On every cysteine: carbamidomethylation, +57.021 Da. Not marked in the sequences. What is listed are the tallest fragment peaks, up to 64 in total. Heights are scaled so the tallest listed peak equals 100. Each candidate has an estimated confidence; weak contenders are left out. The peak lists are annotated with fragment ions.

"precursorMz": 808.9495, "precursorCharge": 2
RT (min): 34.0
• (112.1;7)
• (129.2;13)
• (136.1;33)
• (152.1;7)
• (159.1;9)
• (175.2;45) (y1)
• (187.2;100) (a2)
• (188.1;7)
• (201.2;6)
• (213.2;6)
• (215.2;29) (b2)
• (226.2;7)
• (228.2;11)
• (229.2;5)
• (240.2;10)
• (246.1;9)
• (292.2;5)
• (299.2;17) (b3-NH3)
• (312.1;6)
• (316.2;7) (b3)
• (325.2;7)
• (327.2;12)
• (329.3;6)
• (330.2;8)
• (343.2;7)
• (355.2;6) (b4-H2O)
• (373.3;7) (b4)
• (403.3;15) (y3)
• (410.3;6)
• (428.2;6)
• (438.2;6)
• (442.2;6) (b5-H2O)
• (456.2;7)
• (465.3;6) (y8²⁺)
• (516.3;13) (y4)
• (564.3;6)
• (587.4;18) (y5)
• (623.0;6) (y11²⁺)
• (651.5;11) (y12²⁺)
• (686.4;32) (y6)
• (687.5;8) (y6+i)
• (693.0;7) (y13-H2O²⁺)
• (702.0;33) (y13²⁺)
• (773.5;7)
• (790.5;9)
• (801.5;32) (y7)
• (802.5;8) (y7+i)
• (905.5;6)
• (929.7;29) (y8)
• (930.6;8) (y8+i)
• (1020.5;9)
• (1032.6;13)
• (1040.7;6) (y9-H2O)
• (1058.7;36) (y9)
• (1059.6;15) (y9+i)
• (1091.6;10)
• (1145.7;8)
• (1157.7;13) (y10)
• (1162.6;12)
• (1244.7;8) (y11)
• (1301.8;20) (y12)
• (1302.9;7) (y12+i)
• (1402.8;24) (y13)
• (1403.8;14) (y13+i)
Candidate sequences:
1) TITGSVEKDVAIIDR (prob. 99%)
Modifications: none
Molecular formula: C69H121N19O25
Matched intensity: 67%
Cleavages seen: 12 of 14
Organism: Escherichia coli
Measured neutral mass: 1615.884 Da
Stretches of unproven order: T1-I2, I13-D14

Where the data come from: The sample was taken from Escherichia coli. Protease used: trypsin. Mass spectrometer: Orbitrap Fusion Lumos. Fragmentation method: HCD. Fragment masses are of low resolution, good to about 0.5 m/z.